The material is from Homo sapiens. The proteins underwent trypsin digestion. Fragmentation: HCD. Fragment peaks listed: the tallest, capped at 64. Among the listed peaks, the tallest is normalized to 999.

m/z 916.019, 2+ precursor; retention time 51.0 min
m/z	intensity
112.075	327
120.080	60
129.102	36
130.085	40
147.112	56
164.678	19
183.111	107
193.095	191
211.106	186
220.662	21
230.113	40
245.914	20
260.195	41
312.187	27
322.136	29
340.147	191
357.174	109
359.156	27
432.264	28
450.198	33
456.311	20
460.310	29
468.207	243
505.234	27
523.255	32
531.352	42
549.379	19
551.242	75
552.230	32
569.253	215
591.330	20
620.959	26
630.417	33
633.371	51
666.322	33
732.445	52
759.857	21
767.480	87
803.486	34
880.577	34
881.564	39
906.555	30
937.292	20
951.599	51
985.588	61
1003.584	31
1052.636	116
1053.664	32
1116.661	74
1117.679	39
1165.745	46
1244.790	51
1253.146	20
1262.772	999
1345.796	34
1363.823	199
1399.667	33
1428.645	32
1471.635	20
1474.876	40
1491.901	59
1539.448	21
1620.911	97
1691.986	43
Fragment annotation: 147.112 -> y1 +K; 260.195 -> y2 +I; 460.310 -> y4 +SL; 531.352 -> y5 +A; 630.417 -> y6 +V; 767.480 -> y7 +H; 880.577 -> y8 +L; 951.599 -> y9 +A; 1052.636 -> y10 +T; 1165.745 -> y11 +L; 1262.772 -> y12 +P; 1363.823 -> y13 +T; 1491.901 -> y14 +Q; 1620.911 -> y15 +E; 1691.986 -> y16 +A; 211.106 -> b2 +(+42.01)-PA; 340.147 -> b3 +E; 468.207 -> b4 +Q; 569.253 -> b5 +T; 666.322 -> b6 +P; 129.102 -> y1-H2O; 130.085 -> y1-NH3; 432.264 -> y8-NH3^2+; 1244.790 -> y12-H2O; 1345.796 -> y13-H2O; 1474.876 -> y14-NH3; 193.095 -> b2-H2O; 322.136 -> b3-H2O; 450.198 -> b4-H2O; 551.242 -> b5-H2O; 552.230 -> b5-NH3; 112.075 -> a1; 183.111 -> a2; 230.113 -> internal-QT; 359.156 -> internal-EQT; 633.371 -> internal-PLTALH
Proposed peptide: (+42.01)-PAEQTPLTALHVASLIK
Certainty: firm
Modified residues: acetylation on the N-terminus; Formula: C83H139N21O25; Calculated monoisotopic mass: 1830.0251 Da; Matched intensity: 80%; Backbone bonds with an ion: 15 of 16; Taxon: Homo sapiens; Measured neutral mass: 1830.023 Da